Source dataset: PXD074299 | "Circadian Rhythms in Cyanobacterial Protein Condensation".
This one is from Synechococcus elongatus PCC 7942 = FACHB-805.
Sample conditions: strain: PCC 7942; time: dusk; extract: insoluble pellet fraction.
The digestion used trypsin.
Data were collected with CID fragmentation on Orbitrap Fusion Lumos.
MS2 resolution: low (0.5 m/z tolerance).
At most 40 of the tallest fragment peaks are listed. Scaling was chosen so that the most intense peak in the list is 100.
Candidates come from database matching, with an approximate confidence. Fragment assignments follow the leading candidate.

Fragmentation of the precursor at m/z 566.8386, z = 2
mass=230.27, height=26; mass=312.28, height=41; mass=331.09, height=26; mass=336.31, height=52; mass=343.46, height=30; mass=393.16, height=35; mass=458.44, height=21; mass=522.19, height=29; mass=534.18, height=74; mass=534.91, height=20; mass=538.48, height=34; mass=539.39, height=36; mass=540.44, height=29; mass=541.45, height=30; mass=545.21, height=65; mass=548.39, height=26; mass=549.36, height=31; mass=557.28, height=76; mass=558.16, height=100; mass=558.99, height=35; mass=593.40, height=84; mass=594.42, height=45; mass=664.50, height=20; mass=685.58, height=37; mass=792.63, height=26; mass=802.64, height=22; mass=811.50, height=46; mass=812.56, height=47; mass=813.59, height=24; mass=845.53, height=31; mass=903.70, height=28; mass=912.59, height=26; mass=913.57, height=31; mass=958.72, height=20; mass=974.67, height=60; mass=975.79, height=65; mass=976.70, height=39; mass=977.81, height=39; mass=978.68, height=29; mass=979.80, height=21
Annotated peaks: [(331.09, "b_1"), (539.39, "b_3-18"), (557.28, "b_3"), (558.16, "precursor-18^2+"), (685.58, "b_4"), (802.64, "y_6"), (845.53, "b_5"), (958.72, "b_6")]
ID: (+229.16)-TLLQC(+57.02)LR
Reliability: 98%
Formula: C46[13C]4H90N13[15N]O13S
Calculated monoisotopic mass: 1131.6637 Da
Precursor error: -0.9 ppm
Share of listed intensity explained: 22%
Backbone bonds with an ion: 5 of 6
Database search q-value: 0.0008
Organism: Synechococcus elongatus
Neutral mass: 1131.663 Da
Order not shown by the fragments: none